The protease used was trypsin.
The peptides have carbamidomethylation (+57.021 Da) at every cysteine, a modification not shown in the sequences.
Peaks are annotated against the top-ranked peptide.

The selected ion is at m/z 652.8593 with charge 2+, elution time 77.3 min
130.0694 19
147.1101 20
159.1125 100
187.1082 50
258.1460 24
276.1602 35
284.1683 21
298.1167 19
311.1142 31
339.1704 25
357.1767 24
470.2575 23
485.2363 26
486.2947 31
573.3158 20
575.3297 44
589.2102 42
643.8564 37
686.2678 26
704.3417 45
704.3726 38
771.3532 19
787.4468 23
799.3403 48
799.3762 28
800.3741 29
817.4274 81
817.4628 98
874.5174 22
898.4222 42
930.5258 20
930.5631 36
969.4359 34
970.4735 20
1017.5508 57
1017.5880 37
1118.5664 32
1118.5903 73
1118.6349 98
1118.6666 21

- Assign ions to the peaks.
  147.1101 [y1 +K]; 276.1602 [y2 +E]; 575.3297 [y4 +WL]; 704.3726 [y5 +E]; 930.5258 [y7 +IL]; 1017.5508 [y8 +S]; 1118.5903 [y9 +T]; 187.1082 [b2 +SV]; 258.1460 [y2-H2O]; 357.1767 [b4-H2O]; 470.2575 [b5-H2O]; 159.1125 [a2]; 643.8564 [precursor-H2O++]

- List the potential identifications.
  SVTSILEWLEK - very strong

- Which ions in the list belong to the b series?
  b2.

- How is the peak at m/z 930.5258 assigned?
  Ion: y7. m/z: 930.5258. Corresponds to the last 7 residues (ILEWLEK), charge 1+.

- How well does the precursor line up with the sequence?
  Compared with the calculated m/z (652.8585), the error amounts to +1.3 ppm.